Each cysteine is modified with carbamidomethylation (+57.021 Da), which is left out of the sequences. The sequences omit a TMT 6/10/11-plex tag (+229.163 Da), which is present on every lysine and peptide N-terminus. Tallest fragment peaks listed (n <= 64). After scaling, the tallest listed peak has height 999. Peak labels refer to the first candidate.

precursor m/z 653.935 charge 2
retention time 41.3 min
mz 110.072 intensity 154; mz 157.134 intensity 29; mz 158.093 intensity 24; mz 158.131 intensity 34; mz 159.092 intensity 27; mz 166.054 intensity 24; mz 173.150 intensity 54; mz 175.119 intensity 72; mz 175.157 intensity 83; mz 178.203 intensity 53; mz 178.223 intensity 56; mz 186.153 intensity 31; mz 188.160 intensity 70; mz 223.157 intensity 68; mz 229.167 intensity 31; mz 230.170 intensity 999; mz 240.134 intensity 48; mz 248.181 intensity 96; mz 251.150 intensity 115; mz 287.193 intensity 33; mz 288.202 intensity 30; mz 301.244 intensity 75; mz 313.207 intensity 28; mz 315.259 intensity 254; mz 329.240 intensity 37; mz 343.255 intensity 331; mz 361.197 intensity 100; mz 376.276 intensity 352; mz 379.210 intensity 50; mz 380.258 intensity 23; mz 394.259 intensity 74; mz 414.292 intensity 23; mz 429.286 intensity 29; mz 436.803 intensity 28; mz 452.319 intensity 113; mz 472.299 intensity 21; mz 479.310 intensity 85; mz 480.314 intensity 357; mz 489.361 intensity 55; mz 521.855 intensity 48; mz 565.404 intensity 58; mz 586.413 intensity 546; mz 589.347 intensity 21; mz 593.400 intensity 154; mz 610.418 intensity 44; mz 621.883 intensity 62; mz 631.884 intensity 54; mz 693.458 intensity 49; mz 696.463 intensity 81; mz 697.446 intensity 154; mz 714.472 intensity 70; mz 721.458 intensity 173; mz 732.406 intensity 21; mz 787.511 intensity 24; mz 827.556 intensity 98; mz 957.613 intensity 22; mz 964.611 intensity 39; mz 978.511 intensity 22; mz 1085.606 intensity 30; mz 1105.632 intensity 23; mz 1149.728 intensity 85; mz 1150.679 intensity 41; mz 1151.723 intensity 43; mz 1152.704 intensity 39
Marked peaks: 230.170 (whole tag), 586.413 (y3+), 480.314 (b2+), 376.276 (y1+), 343.255 (b1+), 315.259 (a1+), 721.458 (b4+), 697.446 (y4-NH3+), 110.072 (H immonium), 593.400 (b3+), 251.150 (int HL), 452.319 (a2+), 827.556 (y5+), 696.463 (y4-H2O+), 714.472 (y4+), 223.157 (int HL-CO), 565.404 (a3+), 489.361 (y2+), 379.210 (int HLQ), 693.458 (a4+), 964.611 (y6+)
Top hit: LHLQPIK - 98%
Chemical formula: C56[13C]8H109N13[15N]2O13
Theoretical neutral mass: 1305.8538 Da
Intensity explained: 69%
Bond coverage: 6 of 6
Neutral mass: 1305.855 Da
Order taken from the database: none

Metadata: Organism of origin: Mus musculus. Digested with trypsin. Mass spectrometer LTQ Orbitrap Elite, fragmentation HCD.